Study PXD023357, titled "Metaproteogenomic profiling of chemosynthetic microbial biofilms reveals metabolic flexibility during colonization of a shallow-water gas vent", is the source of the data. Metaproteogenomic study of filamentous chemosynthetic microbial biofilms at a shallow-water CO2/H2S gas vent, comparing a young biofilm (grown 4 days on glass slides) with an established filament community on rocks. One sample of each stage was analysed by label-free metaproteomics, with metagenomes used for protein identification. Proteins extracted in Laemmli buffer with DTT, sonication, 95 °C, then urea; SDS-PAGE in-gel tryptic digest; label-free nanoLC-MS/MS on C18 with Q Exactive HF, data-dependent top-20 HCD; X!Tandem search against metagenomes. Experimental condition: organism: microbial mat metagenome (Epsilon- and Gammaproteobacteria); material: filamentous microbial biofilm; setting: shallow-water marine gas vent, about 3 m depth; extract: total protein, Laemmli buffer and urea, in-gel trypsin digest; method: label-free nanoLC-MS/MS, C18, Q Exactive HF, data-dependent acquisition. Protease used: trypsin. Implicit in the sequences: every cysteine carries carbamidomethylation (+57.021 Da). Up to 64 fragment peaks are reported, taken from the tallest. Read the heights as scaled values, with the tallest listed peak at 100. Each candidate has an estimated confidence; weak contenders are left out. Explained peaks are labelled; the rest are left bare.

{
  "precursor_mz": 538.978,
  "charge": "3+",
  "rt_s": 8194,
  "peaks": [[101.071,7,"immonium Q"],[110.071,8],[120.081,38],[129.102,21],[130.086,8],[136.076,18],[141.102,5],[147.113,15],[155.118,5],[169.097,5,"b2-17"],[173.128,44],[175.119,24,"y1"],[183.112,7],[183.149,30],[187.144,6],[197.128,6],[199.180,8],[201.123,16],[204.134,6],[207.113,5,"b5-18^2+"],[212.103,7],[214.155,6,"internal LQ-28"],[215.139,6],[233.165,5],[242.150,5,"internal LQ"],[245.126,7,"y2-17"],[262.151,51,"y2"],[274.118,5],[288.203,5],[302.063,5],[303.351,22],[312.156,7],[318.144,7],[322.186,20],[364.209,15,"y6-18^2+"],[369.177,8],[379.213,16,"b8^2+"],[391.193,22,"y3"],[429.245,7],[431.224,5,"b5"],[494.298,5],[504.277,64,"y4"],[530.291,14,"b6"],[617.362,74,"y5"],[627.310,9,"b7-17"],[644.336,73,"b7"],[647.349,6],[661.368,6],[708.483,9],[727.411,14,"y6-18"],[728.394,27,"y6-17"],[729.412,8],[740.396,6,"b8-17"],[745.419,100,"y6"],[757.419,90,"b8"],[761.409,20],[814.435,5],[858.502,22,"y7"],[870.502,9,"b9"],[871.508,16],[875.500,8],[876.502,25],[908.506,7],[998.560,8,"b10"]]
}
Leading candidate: KGSTGVNLLQLLESR - very strong
PTMs: none
Molecular formula: C69H123N21O23
Calculated monoisotopic mass: 1613.9101 Da
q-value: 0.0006
Stretches of unproven order: K1-G5